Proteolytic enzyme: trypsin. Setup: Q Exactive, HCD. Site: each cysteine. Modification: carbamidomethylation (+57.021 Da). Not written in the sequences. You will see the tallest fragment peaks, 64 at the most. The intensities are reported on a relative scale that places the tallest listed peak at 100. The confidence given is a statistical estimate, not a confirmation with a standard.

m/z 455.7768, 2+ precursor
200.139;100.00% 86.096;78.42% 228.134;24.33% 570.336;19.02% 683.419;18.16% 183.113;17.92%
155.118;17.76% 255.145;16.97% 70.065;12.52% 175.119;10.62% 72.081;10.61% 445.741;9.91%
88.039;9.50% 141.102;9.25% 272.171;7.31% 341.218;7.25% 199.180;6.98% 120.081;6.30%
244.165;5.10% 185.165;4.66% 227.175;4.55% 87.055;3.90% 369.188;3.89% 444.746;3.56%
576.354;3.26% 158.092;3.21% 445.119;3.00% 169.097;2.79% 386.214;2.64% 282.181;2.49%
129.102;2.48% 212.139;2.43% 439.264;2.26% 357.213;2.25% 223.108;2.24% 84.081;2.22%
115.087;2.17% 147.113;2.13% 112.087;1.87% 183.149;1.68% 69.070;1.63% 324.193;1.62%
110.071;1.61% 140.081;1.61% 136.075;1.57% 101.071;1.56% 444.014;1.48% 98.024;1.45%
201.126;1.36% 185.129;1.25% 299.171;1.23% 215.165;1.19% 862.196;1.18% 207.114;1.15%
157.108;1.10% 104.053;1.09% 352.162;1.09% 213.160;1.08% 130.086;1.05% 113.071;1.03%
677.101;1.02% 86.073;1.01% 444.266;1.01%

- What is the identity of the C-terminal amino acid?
  Arginine, written R.

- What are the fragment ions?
  70.065 imm. P
86.096 imm. L/I
87.055 a1
112.087 imm. R-NH3
157.108 y1-H2O
158.092 y1-NH3
175.119 y1
185.129 int IA
199.180 int IL-CO
200.139 a2
227.175 int IL
228.134 b2
255.145 y2-NH3
272.171 y2
299.171 int IAN
324.193 b3-NH3
341.218 b3
369.188 y3-NH3
386.214 y3
570.336 y5
683.419 y6

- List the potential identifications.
  NILIANPR, probability 0.95

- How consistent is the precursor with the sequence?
  Error in ppm: -0.6 (calculated m/z 455.7771).

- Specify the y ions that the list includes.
  y1, y2, y3, y5 and y6.

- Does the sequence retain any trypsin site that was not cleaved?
  No.